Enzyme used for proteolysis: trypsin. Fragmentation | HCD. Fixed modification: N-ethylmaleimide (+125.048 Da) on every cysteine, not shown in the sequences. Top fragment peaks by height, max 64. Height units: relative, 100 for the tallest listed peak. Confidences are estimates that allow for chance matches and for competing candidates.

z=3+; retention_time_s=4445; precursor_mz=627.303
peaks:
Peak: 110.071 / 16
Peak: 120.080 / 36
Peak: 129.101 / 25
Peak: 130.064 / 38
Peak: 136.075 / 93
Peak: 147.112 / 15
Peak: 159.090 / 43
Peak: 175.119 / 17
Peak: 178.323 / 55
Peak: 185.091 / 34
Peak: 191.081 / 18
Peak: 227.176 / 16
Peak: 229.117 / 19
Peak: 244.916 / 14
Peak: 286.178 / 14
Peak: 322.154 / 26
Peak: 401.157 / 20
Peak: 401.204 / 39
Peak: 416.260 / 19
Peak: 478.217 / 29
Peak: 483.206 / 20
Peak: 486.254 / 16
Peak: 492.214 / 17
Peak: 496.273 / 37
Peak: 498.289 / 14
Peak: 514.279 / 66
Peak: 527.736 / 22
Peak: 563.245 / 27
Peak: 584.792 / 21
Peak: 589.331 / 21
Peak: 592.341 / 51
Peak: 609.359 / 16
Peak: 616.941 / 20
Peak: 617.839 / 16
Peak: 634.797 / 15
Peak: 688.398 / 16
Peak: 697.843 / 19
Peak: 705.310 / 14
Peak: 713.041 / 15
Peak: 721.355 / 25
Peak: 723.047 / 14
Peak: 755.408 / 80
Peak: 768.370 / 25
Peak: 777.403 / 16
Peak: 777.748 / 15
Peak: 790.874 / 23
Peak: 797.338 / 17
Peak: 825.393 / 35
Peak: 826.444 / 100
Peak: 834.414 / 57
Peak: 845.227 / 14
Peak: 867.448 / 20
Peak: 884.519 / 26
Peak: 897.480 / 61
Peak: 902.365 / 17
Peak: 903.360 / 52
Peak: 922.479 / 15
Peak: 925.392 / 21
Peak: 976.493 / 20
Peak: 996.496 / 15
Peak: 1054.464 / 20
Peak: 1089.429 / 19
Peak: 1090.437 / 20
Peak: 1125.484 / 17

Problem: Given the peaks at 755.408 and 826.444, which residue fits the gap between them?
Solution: The step is 71.036; alanine (A) has residue mass 71.037 and matches it.

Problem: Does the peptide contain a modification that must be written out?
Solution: No, nothing to report.

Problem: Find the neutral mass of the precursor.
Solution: Subtract 1.00728 from the m/z and multiply the result by 3: 1878.887 Da.

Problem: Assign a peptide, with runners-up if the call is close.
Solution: {"DPSSVHSSWAAYFQGLK": 0.99}

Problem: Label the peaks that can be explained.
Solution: 110.071 -> imm(H) | 120.080 -> imm(F) | 129.101 -> y1-H2O | 136.075 -> imm(Y) | 147.112 -> y1 | 159.090 -> imm(W) | 185.091 -> a2 | 483.206 -> b9-H2O++ | 492.214 -> b9++ | 527.736 -> b10++ | 563.245 -> b11++ | 592.341 -> y5 | 697.843 -> y12++ | 755.408 -> y6 | 797.338 -> b8 | 825.393 -> y15-H2O++ | 826.444 -> y7 | 834.414 -> y15++ | 897.480 -> y8 | 1054.464 -> b10 | 1125.484 -> b11

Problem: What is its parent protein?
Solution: 2-oxoglutarate dehydrogenase, mitochondrial (Rt10032_c10g4322, A0A511KK61, Rhodotorula toruloides), residues 313 to 329; the same sequence is also encoded elsewhere (other genes: 3).

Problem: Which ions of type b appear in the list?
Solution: b8, b9, b10 and b11.

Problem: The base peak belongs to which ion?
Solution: That's y7 at m/z 826.444, in other words the last 7 residues (AYFQGLK), charge 1+.

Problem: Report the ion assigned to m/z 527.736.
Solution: For m/z 527.736, the assignment is b10++: the first 10 residues (DPSSVHSSWA), charge 2+.